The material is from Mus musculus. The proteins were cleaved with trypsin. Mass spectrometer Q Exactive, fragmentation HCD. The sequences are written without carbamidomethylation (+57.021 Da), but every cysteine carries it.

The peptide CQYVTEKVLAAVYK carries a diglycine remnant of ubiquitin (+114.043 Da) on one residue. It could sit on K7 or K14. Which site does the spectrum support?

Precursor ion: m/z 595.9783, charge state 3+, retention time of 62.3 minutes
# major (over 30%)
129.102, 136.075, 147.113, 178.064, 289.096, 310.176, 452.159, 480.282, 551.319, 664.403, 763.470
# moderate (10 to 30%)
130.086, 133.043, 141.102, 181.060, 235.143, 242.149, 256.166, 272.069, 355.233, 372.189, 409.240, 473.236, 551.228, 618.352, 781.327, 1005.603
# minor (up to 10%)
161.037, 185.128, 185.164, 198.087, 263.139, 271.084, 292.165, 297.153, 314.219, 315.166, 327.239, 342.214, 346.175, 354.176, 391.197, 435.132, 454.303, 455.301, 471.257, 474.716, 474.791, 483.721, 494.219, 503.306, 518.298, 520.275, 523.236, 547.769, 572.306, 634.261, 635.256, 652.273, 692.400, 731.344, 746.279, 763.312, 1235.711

K7 bears the modification, and the peptide is CQYVTEK[GG]VLAAVYK. When tested against y2 at 310.176, y5 at 551.319 and y6 at 664.403, the placement at K7 holds and the placement at K14 does not.

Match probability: 0.99
Ions assigned: 147.113: y1 +K, 310.176: y2 +Y, 409.240: y3 +V, 480.282: y4 +A, 551.319: y5 +A, 664.403: y6 +L, 763.470: y7 +V, 1005.603: y8 +K[GG], 503.306: y8²⁺, 618.352: y10²⁺ +TE, 289.096: b2 +CQ, 452.159: b3 +Y, 551.228: b4 +V, 652.273: b5 +T, 129.102: y1-H2O, 130.086: y1-NH3, 292.165: y2-H2O, 271.084: b2-H2O, 272.069: b2-NH3, 435.132: b3-NH3, 634.261: b5-H2O, 763.312: b6-H2O, 133.043: a1, 523.236: a4, 185.128: int(LA), 235.143: int(YV-CO), 242.149: int(AAV), 256.166: int(LAA), 263.139: int(YV), 314.219: int(K[GG]V-CO), 342.214: int(K[GG]V), 354.176: int(EK[GG]-H2O), 355.233: int(VLAA), 372.189: int(EK[GG]), 391.197: int(QYV), 471.257: int(EK[GG]V), 473.236: int(TEK[GG]), 572.306: int(VTEK[GG]), 136.075: Y immonium